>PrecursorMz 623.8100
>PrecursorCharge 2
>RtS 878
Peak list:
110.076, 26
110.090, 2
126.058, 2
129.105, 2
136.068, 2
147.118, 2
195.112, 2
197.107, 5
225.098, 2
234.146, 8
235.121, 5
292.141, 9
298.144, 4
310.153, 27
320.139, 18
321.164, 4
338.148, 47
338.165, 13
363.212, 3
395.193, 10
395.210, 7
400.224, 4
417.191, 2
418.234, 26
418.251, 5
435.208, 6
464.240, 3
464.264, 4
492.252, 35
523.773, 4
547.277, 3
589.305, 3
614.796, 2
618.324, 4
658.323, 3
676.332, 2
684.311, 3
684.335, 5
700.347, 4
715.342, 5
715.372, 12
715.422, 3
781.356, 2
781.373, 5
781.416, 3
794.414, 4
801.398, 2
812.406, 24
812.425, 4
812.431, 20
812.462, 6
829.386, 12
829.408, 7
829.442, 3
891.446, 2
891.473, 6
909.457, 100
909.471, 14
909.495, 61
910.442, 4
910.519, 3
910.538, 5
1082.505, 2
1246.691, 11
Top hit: [Acetyl]-ASHPPPAEPSSK (99%)
Modifications: acetylation on the N-terminus
Elemental formula: C54H83N15O19
Calculated mass: 1245.5990 Da
Mass error: +5.2 ppm
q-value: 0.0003
Fragment matches:
338.148 → b3
492.252 → PPPAE internal
310.153 → a3
418.234 → y4
812.406 → y8
320.139 → b3-H2O
909.471 → y9
715.372 → y7
829.386 → b8
395.193 → PPAE internal
234.146 → y2
435.208 → b4
400.224 → y4-H2O
794.414 → y8-H2O
298.144 → PAE internal
700.347 → b7
523.773 → y10++
618.324 → y6
547.277 → y5
363.212 → PPPA internal
589.305 → PPPAEP internal
614.796 → precursor-H2O++
1082.505 → b11-H2O
147.118 → y1
417.191 → b4-H2O
801.398 → a8
891.446 → y9-H2O
129.105 → y1-H2O

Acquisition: The study covers Arabidopsis thaliana and Zea mays. The study compares the proteomes of ER and Golgi membranes isolated by flotation centrifugation from etiolated maize coleoptiles and young Arabidopsis leaves, focusing on cell wall synthesis enzymes. Maize Golgi membranes were further separated by free-flow electrophoresis into fractions to examine how the proteins are distributed across them. Proteolysis was carried out with trypsin. The spectra were recorded on TripleTOF 5600.